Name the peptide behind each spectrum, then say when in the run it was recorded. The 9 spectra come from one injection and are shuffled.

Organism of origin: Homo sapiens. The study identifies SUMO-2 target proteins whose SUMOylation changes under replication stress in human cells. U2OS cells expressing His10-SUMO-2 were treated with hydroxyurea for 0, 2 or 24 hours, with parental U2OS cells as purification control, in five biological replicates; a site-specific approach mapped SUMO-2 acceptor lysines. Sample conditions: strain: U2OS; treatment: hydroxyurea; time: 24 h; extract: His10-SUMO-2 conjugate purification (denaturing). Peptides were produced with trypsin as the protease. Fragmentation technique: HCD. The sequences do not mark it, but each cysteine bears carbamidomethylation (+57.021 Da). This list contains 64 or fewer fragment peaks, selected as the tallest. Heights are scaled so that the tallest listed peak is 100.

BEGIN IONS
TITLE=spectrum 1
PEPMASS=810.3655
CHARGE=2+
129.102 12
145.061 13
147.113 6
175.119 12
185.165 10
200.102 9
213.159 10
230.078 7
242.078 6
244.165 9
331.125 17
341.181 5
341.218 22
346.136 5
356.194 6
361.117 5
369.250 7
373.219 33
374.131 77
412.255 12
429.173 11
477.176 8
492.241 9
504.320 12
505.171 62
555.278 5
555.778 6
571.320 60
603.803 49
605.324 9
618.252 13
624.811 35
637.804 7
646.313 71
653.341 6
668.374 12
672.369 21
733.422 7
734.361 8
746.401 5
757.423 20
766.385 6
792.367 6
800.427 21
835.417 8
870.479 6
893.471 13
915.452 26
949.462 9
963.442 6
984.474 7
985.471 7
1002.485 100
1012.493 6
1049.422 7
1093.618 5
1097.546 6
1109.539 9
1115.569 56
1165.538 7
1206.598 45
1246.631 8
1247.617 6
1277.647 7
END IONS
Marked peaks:
| m/z | ion |
|---|---|
| 175.119 | y1+ |
| 373.219 | y3+ |
| 571.320 | y5+ |
| 672.369 | y6+ |
| 800.427 | y7+ |
| 915.452 | y8+ |
| 1002.485 | y9+ |
| 1115.569 | y10+ |
| 145.061 | b1+ |
| 374.131 | b3+ |
| 505.171 | b4+ |
| 618.252 | b5+ |
| 1049.422 | b9+ |
| 356.194 | y3-NH3+ |
| 984.474 | y9-H2O+ |
| 242.078 | b2-H2O+ |
| 346.136 | a3+ |
| 477.176 | a4+ |
| 230.078 | internal DN |
| 331.125 | internal SDQ |
| 361.117 | internal DNM |
| 985.471 | y9-H2O+ M+1 |
Best candidate: [Carbamyl]-TDNMLSDQTPTPTR, probability 0.90
RT (min): 54.4

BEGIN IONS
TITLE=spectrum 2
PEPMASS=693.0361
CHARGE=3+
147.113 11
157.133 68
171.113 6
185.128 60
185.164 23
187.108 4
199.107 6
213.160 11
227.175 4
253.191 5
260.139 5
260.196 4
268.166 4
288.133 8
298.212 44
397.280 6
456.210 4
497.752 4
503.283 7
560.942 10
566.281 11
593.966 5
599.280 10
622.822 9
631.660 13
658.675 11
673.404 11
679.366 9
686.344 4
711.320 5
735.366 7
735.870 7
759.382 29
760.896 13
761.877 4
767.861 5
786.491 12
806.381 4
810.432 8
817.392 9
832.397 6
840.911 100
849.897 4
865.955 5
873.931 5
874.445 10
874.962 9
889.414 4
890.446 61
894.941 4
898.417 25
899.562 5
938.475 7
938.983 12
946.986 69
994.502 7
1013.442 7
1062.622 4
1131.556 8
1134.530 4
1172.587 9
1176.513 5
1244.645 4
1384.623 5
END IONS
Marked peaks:
| m/z | ion |
|---|---|
| 147.113 | y1+ |
| 260.196 | y2+ |
| 503.283 | y4+ |
| 994.502 | y8+ |
| 497.752 | y8++ |
| 1131.556 | y9+ |
| 566.281 | y9++ |
| 1244.645 | y10+ |
| 622.822 | y10++ |
| 679.366 | y11++ |
| 759.382 | y12++ |
| 840.911 | y13++ |
| 890.446 | y14++ |
| 593.966 | y14+++ |
| 946.986 | y15++ |
| 631.660 | y15+++ |
| 185.128 | b2+ |
| 298.212 | b3+ |
| 397.280 | b4+ |
| 832.397 | y13-NH3++ |
| 938.475 | y15-NH3++ |
| 157.133 | a2+ |
| 185.164 | internal LV-CO |
| 213.160 | internal LV |
| 227.175 | internal IL |
| 938.983 | y15-NH3++ M+1 |
Best candidate: AILVYCLLHYRGDENIK, probability 0.99
RT (min): 87.0

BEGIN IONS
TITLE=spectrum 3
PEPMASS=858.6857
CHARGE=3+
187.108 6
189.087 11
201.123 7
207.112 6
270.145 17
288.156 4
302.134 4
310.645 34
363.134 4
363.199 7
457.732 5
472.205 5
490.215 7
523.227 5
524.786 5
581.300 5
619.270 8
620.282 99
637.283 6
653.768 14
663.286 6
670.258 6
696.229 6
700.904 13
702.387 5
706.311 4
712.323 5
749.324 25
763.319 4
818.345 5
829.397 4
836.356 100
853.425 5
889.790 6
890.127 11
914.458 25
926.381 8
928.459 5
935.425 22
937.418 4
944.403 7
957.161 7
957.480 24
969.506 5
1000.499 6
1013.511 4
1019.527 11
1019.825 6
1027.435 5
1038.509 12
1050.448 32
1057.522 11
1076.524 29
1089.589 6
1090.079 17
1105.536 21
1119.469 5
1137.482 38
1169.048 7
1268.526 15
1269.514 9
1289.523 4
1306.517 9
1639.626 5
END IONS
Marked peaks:
| m/z | ion |
|---|---|
| 363.199 | y3+ |
| 523.227 | y4+ |
| 620.282 | y5+ |
| 310.645 | y5++ |
| 749.324 | y6+ |
| 836.356 | y7+ |
| 935.425 | y8+ |
| 1050.448 | y9+ |
| 1137.482 | y10+ |
| 1268.526 | y11+ |
| 189.087 | b2+ |
| 288.156 | b3+ |
| 490.215 | b5+ |
| 637.283 | b6+ |
| 944.403 | b9+ |
| 1306.517 | b12+ |
| 1639.626 | b15+ |
| 302.134 | y5-NH3++ |
| 818.345 | y7-H2O+ |
| 1119.469 | y10-H2O+ |
| 270.145 | b3-H2O+ |
| 472.205 | b5-H2O+ |
| 619.270 | b6-H2O+ |
| 763.319 | b8-H2O+ |
| 926.381 | b9-H2O+ |
| 1027.435 | b10-H2O+ |
| 187.108 | internal SV |
| 363.134 | internal TNM[Oxidation] |
Best candidate: TSVSDFSGYTNM[Oxidation]MSDVSEPCSTR, probability 0.99
RT (min): 72.8

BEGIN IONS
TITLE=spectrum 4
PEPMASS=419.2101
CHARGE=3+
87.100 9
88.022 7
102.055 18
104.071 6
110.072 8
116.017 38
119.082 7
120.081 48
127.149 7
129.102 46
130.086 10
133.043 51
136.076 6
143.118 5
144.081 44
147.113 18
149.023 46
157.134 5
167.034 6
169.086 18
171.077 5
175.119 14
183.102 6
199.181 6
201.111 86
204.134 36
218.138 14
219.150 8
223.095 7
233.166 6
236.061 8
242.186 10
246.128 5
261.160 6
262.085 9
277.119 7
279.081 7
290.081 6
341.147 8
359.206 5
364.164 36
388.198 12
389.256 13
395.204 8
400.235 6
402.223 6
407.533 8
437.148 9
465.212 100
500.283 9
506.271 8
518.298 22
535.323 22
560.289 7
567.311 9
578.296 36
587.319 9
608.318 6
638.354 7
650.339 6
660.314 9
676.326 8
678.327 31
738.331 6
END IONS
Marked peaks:
| m/z | ion |
|---|---|
| 147.113 | y1+ |
| 204.134 | y2+ |
| 364.164 | y3+ |
| 465.212 | y4+ |
| 578.296 | y5+ |
| 738.331 | y6+ |
| 242.186 | b2+ |
| 389.256 | b3+ |
| 518.298 | b4+ |
| 678.327 | b5+ |
| 129.102 | y1-H2O+ |
| 130.086 | y1-NH3+ |
| 560.289 | y5-H2O+ |
| 500.283 | b4-H2O+ |
| 660.314 | b5-H2O+ |
| 437.148 | internal FEC |
| 102.055 | imm E |
| 120.081 | imm F |
| 133.043 | imm C(cam) |
Best candidate: KLFECLTCGK, probability 0.99
RT (min): 45.1

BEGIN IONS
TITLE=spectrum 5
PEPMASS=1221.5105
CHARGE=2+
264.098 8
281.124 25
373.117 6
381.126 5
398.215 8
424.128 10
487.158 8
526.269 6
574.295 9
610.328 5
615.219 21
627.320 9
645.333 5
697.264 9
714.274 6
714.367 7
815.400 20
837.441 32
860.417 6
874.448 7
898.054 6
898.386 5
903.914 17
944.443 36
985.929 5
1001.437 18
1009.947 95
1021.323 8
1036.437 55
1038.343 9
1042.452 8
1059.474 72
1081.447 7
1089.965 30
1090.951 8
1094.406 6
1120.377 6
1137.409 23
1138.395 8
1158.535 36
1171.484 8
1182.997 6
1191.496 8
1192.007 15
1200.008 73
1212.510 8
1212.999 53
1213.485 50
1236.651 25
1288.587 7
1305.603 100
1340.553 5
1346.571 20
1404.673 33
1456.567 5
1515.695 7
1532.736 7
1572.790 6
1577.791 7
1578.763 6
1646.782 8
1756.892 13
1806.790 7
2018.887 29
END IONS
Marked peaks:
| m/z | ion |
|---|---|
| 398.215 | y3+ |
| 526.269 | y4+ |
| 627.320 | y5+ |
| 815.400 | y7+ |
| 944.443 | y8+ |
| 1059.474 | y9+ |
| 1158.535 | y10+ |
| 1305.603 | y11+ |
| 1404.673 | y12+ |
| 1532.736 | y13+ |
| 1646.782 | y14+ |
| 1806.790 | y15+ |
| 903.914 | y15++ |
| 2018.887 | y17+ |
| 1009.947 | y17++ |
| 1089.965 | y18++ |
| 1171.484 | y19++ |
| 264.098 | b2+ |
| 424.128 | b3+ |
| 1038.343 | b8+ |
| 1137.409 | b9+ |
| 1042.452 | y9-NH3+ |
| 1288.587 | y11-NH3+ |
| 1515.695 | y13-NH3+ |
| 1001.437 | y17-NH3++ |
| 1081.447 | y18-NH3++ |
| 1021.323 | b8-NH3+ |
| 1120.377 | b9-NH3+ |
| 1212.510 | precursor-H2O++ |
| 1212.999 | precursor-NH3++ |
| 373.117 | internal CPD |
| 487.158 | internal PDCN |
| 615.219 | internal PDCNQ |
Best candidate: [Carbamyl]-GYCPDCNQVFVDETSTQNHK, probability 0.99
RT (min): 60.8

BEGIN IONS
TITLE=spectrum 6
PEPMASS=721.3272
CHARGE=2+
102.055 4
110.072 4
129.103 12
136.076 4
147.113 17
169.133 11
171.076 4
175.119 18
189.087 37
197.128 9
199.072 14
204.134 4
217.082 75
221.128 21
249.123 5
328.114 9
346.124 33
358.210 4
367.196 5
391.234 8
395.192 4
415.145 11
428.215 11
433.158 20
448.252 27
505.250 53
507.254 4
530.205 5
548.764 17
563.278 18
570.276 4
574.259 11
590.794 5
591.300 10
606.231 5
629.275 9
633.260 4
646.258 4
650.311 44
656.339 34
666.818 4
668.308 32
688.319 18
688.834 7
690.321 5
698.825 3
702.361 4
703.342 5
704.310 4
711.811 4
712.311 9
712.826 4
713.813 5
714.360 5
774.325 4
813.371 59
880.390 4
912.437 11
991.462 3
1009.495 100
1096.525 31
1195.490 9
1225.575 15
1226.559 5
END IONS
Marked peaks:
| m/z | ion |
|---|---|
| 175.119 | y1+ |
| 448.252 | y4+ |
| 563.278 | y5+ |
| 650.311 | y6+ |
| 813.371 | y7+ |
| 912.437 | y8+ |
| 1009.495 | y9+ |
| 505.250 | y9++ |
| 1096.525 | y10+ |
| 548.764 | y10++ |
| 1225.575 | y11+ |
| 217.082 | b2+ |
| 346.124 | b3+ |
| 433.158 | b4+ |
| 530.205 | b5+ |
| 629.275 | b6+ |
| 199.072 | b2-H2O+ |
| 328.114 | b3-H2O+ |
| 415.145 | b4-H2O+ |
| 774.325 | b7-H2O+ |
| 189.087 | a2+ |
| 712.311 | precursor-H2O++ |
| 169.133 | internal PV-CO |
| 197.128 | internal PV |
| 102.055 | imm E |
| 136.076 | imm Y |
Best candidate: SEESPVYSN[Deamidated]SSVR, probability 0.99
RT (min): 29.4

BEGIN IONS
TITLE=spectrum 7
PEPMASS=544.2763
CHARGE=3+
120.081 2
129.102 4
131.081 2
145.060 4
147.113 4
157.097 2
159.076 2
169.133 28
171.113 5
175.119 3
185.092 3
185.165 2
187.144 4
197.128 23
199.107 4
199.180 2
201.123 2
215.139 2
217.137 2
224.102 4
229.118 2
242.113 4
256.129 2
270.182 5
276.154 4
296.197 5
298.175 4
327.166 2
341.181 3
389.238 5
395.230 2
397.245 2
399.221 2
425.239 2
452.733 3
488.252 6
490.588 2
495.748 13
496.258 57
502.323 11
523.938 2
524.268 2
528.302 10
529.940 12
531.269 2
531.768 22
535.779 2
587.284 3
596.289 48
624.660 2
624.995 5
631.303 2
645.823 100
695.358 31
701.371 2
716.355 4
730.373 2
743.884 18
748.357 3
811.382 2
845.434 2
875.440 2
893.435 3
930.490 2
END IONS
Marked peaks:
| m/z | ion |
|---|---|
| 175.119 | y1+ |
| 748.357 | y7+ |
| 452.733 | y8++ |
| 488.252 | y9++ |
| 531.768 | y10++ |
| 596.289 | y11++ |
| 645.823 | y12++ |
| 695.358 | y13++ |
| 743.884 | y14++ |
| 496.258 | y14+++ |
| 145.060 | b1+ |
| 242.113 | b2+ |
| 341.181 | b3+ |
| 587.284 | y11-H2O++ |
| 224.102 | b2-H2O+ |
| 131.081 | internal SA-CO |
| 159.076 | internal SA |
| 169.133 | internal PV-CO |
| 197.128 | internal PV |
| 201.123 | internal VE-CO |
| 229.118 | internal VE |
| 296.197 | internal PVV |
| 425.239 | internal PVVE |
Best candidate: [Carbamyl]-TPVVESARPNSTSSR, probability 0.99
RT (min): 29.8

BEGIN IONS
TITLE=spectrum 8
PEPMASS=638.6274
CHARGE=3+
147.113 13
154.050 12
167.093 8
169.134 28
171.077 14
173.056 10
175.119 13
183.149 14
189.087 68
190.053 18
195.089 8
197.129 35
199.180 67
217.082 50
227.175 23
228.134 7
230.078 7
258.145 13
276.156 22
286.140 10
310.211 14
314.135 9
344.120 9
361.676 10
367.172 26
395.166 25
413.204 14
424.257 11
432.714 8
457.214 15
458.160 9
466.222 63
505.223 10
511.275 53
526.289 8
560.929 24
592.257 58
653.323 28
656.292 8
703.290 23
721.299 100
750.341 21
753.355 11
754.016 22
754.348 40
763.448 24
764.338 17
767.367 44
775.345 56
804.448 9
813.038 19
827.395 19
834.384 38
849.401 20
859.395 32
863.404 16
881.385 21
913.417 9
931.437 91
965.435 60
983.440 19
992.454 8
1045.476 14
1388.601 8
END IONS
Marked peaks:
| m/z | ion |
|---|---|
| 147.113 | y1+ |
| 276.156 | y2+ |
| 505.223 | y4+ |
| 592.257 | y5+ |
| 721.299 | y6+ |
| 834.384 | y7+ |
| 931.437 | y8+ |
| 466.222 | y8++ |
| 1045.476 | y9+ |
| 1388.601 | y12+ |
| 849.401 | y15++ |
| 217.082 | b2+ |
| 314.135 | b3+ |
| 413.204 | b4+ |
| 526.289 | b5+ |
| 983.440 | b9+ |
| 258.145 | y2-H2O+ |
| 703.290 | y6-H2O+ |
| 457.214 | y8-H2O++ |
| 965.435 | b9-H2O+ |
| 189.087 | a2+ |
| 286.140 | a3+ |
| 169.134 | internal PV-CO |
| 197.129 | internal PV |
| 228.134 | internal IN |
| 230.078 | internal ND |
| 310.211 | internal PVI |
| 344.120 | internal NND |
| 424.257 | internal PVIN |
| 458.160 | internal NNDN |
| 653.323 | internal PVINND |
| 656.292 | internal PLESND |
Best candidate: SEPVINNDNPLESNDEK, probability 0.99
RT (min): 51.7

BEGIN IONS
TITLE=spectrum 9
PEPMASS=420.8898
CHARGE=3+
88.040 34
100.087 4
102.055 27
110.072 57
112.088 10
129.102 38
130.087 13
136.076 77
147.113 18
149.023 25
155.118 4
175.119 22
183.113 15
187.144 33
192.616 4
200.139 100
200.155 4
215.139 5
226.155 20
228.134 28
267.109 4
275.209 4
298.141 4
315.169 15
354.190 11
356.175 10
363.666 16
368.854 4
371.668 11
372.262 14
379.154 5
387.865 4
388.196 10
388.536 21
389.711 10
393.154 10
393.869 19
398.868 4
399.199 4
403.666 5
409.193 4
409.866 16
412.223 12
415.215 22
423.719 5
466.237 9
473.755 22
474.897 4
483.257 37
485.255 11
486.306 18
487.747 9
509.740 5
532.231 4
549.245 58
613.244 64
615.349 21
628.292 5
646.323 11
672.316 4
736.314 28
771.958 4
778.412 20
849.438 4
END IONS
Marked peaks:
| m/z | ion |
|---|---|
| 147.113 | y1+ |
| 275.209 | y2+ |
| 372.262 | y3+ |
| 486.306 | y4+ |
| 615.349 | y5+ |
| 778.412 | y6+ |
| 389.711 | y6++ |
| 473.755 | y8++ |
| 315.169 | b3+ |
| 412.223 | b4+ |
| 483.257 | b5+ |
| 646.323 | b6+ |
| 129.102 | y1-H2O+ |
| 130.087 | y1-NH3+ |
| 298.141 | b3-NH3+ |
| 415.215 | precursor-NH3+++ |
| 102.055 | imm E |
| 136.076 | imm Y |
Best candidate: KGEPAYENPKK, probability 0.99
RT (min): 6.4